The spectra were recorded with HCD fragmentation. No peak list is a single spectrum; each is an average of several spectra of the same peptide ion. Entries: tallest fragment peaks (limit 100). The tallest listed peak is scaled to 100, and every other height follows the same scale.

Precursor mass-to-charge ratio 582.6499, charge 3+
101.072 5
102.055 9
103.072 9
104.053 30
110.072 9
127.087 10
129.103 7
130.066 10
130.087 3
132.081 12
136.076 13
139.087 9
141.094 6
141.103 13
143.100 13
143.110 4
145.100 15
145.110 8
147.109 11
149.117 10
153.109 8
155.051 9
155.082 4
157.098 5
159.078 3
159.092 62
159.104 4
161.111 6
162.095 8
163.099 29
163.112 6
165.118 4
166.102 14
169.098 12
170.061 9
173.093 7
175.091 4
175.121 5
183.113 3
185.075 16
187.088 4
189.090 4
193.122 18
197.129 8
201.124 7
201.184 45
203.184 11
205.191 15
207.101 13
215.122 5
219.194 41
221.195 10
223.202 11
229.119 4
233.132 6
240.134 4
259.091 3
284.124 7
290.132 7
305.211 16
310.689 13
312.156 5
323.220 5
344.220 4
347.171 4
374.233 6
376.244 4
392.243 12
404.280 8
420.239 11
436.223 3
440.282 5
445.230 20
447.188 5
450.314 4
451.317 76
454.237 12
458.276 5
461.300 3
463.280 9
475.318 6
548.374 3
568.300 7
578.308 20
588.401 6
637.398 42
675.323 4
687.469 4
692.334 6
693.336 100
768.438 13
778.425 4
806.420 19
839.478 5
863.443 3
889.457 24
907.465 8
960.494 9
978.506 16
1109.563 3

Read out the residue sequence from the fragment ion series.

The precursor sits at m/z 582.6499 with charge 3+, so the neutral mass is 1744.928 Da.

With water plus a proton (19.018) as the starting point, the y ladder from the C-terminus reads:
y1 451.317: +432.299 = K(+304.21)
y2 637.398: +186.081 = W
y3 768.438: +131.040 = M
y4 839.478: +71.040 = A
Final y -> MH+: 906.46 = a gap that this step does not resolve

b fragments, read from the N-terminus, starting with one proton (1.007):
b1 392.243: +391.236 = S with the terminal +304.21
b2 463.280: +71.037 = A
b3 578.308: +115.028 = D
b4 693.336: +115.028 = D
b5 806.420: +113.084 = L/I
b6 907.465: +101.045 = T
b7 978.506: +71.041 = A
The whole peptide (MH+ - H2O) lies 749.42 above the last b ion, matching a gap that this step does not resolve

Calculated mass 1744.928 Da; matched peptide [iTRAQ8plex]-SADDITAMWK[iTRAQ8plex]. The steps do not tell L from I, so the letters chosen there are not shown by the ladders.

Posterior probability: 99%
Ions assigned:
693.336,b4
451.317,y1
159.092,imm W
637.398,y2
104.053,imm M
889.457,b6-H2O
578.308,b3
806.420,b5
978.506,b7
305.211,intact tag
145.100,internal TA-CO
310.689,y2-NH3++
768.438,y3
392.243,b1
420.239,y4++
463.280,b2
960.494,b7-H2O
907.465,b6
201.124,internal DI-CO
173.093,internal TA
839.478,y4
155.082,internal TA-H2O
778.425,a5
229.119,internal DI
675.323,b4-H2O